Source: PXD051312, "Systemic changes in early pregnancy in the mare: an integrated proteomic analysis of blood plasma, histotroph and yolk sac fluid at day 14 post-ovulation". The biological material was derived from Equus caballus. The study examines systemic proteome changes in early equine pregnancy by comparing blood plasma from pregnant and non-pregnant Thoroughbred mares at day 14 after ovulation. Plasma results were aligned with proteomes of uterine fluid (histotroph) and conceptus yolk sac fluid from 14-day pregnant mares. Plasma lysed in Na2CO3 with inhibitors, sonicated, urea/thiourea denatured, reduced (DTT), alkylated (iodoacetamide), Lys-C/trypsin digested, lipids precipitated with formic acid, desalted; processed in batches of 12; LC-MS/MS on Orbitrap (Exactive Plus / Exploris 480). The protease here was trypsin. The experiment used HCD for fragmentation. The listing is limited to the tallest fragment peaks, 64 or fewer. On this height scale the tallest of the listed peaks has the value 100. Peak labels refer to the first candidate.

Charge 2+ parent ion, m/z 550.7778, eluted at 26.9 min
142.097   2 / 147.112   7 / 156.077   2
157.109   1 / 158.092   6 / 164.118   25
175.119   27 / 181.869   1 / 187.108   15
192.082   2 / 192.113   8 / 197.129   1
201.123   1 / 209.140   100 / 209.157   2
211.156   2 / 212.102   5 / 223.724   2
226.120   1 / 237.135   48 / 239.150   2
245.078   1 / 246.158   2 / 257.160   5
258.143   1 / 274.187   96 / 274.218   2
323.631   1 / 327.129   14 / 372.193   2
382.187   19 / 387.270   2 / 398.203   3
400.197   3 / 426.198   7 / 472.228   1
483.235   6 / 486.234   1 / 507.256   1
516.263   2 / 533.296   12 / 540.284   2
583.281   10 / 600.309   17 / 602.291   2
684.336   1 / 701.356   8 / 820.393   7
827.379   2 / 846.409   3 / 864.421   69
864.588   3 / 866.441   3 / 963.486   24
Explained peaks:
- 157.11: y1-H2O
- 158.09: y1-NH3
- 175.12: y1
- 209.14: a2
- 212.10: internal-PN
- 237.14: b2
- 257.16: y2-NH3
- 274.19: y2
- 327.13: internal-PND
- 382.19: b3-H2O
- 400.20: b3
- 426.20: internal-PNDV
- 483.24: b4-H2O
- 486.23: y4-NH3
- 583.28: y5-NH3
- 600.31: y5
- 684.34: y6-NH3
- 701.36: y6
- 846.41: y7-H2O
- 864.42: y7
- 963.49: y8
Best hit: HVYTPNDVR
Confidence: confident
Other possibilities: -
Theoretical neutral mass: 1099.5411 Da | Matched intensity: 80% | Bond coverage: 6 of 8 | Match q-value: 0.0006 | Observed mass: 1099.541 Da | Peptide ends: one end was not made by the enzyme | Order not fixed by the main ion series: P5-D7